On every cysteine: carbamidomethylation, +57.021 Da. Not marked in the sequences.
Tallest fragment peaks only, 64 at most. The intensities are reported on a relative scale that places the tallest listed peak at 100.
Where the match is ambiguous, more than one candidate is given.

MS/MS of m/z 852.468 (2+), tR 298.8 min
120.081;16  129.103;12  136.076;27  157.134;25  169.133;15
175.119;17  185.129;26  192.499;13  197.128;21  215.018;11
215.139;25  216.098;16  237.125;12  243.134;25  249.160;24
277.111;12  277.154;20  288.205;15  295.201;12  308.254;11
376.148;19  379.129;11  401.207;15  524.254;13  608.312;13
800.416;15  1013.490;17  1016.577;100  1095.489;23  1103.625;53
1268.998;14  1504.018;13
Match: ALESSLSPIVVFATNR
Est. probability: 90%
Modified residues: none
Formula: C76H126N20O24
Calculated monoisotopic mass: 1702.9254 Da
Matched intensity: 40%
Bond coverage: 6 of 15
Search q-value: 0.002
Neutral mass: 1702.921 Da
Order not fixed by the main ion series: A1-L2, E3-S4, S5-L6, P8-V11, F12-N15
Fragment ions: y1+ +R (175.119) | y5+ (608.312) | y9+ (1016.577) | y10+ +S (1103.625) | b2+ +AL (185.129) | b4+ +ES (401.207) | a2+ (157.134) | Imm-F (120.081)

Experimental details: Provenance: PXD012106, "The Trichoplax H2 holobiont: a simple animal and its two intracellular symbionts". Sampled organism(s): Trichoplax sp. H2. Conditions of this sample: material: whole animals. Cleaved with trypsin. Acquisition details: instrument Q Exactive, fragmentation HCD.